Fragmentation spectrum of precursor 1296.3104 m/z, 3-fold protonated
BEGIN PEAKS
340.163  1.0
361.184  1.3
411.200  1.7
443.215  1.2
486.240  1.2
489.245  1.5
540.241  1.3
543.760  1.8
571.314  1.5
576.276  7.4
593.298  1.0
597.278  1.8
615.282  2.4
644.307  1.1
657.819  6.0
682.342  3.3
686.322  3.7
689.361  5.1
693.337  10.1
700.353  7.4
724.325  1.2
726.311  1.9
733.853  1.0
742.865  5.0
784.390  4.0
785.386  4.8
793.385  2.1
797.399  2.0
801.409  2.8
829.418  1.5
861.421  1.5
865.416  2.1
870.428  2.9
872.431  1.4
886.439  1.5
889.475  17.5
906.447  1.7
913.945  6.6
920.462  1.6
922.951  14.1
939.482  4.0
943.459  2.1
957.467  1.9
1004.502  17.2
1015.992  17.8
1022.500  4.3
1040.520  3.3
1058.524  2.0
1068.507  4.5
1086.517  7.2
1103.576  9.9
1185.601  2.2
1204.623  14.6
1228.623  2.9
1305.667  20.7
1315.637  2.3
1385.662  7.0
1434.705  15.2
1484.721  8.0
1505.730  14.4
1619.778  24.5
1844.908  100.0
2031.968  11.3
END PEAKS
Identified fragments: 361.184 y3 +GER; 489.245 y4 +Q; 576.276 y5 +S; 689.361 y6 +L; 889.475 y8 +SL; 1004.502 y9 +D; 1103.576 y10 +V; 1204.623 y11 +T; 1305.667 y12 +T; 1434.705 y13 +E; 1505.730 y14 +A; 1619.778 y15 +N; 1844.908 y17 +PQ; 922.951 y17²⁺; 1015.992 y18²⁺ +W; 443.215 b4; 571.314 b5 +K; 700.353 b6 +E; 797.399 b7 +P; 939.482 b9 +AA; 1086.517 b10 +M[+15.9949]; 543.760 b10²⁺; 1185.601 b11 +V; 593.298 b11²⁺; 657.819 b12²⁺ +E; 1385.662 b13 +A; 693.337 b13²⁺; 1484.721 b14 +V; 742.865 b14²⁺; 793.385 b15²⁺ +T; 865.416 y16-H2O²⁺; 913.945 y17-H2O²⁺; 682.342 b6-H2O; 1068.507 b10-H2O; 733.853 b14-H2O²⁺; 784.390 b15-H2O²⁺; 870.428 b17-H2O²⁺; 920.462 b18-NH3²⁺; 1058.524 a10; 340.163 PQN internal; 411.200 PQNA internal; 486.240 PAAM[+15.9949]V internal; 540.241 PQNAE internal; 615.282 PAAM[+15.9949]VE internal
Possible sequences:
1. EEALKEPAAM[+15.9949]VEAVTATVWPQNAETTVDSLLSQGER: near certain
Chemical formula: C166H268N44O61S
Calculated mass: 3885.8942 Da
Intensity explained: 88%
Backbone bonds with an ion: 25 of 35
Order not shown by the fragments: E1-L4, A16-V18, P20-Q21, S29-L30, G34-R36

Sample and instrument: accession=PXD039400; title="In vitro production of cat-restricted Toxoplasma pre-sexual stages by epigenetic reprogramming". Species in the dataset: Homo sapiens and Toxoplasma gondii RH. Recorded for this sample: strain: RH AP2XII-1 mAID / AP2XI-2 mAID; material: infected human foreskin fibroblast cells; genotype: AP2XII-1 and AP2XI-2 conditional double knockdown (auxin-inducible degron); treatment: indole-3-acetic acid (AP2 depletion); time: 48 h; medium: DMEM with 10% fetal bovine serum. Protease used: trypsin. Spectra were acquired on Q Exactive HF.